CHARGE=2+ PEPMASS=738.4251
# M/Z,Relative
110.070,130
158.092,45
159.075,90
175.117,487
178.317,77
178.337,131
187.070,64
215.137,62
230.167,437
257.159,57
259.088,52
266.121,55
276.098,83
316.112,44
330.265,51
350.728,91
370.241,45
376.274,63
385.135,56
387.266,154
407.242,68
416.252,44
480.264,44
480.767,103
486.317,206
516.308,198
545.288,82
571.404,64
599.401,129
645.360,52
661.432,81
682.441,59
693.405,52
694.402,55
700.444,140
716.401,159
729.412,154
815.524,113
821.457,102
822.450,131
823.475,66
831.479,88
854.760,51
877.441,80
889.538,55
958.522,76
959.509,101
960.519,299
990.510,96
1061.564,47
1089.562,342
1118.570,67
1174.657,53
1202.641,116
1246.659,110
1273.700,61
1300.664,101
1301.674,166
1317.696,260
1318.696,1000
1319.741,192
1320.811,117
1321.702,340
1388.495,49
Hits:
  [+229.1629]-KQITMEELVR (50%)
  K[+229.1629]QITMEELVR (45%)
The peaks do not settle the modification site.
Source protein: Plectin (PLEC, Q15149); Location: 4027-4036; Precursor neutral mass: 1474.836 Da
Peak annotations (top candidate): y1-NH3 = 158.092, y1 = 175.117, intact tag = 230.167, y2-NH3 = 257.159, a1 = 330.265, y3-NH3 = 370.241, y3 = 387.266, b5-H2O²⁺ = 407.242, b5²⁺ = 416.252, b6²⁺ = 480.767, b2 = 486.317, y4 = 516.308, b7²⁺ = 545.288, a3 = 571.404, b3 = 599.401, y5 = 645.360, b4-H2O = 682.441, b4 = 700.444, p-H2O²⁺ = 729.412, b5 = 831.479, y7 = 877.441, b6 = 960.519, y8 = 990.510, b7 = 1089.562, y9 = 1118.570, a8 = 1174.657, b8 = 1202.641

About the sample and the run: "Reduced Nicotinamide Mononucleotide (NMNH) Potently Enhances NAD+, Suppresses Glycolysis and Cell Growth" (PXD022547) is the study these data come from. Organism(s): Homo sapiens. Recorded for this sample: material: cultured cells. Peptides were produced with trypsin as the protease. Spectra were recorded on Orbitrap Fusion Lumos using HCD fragmentation.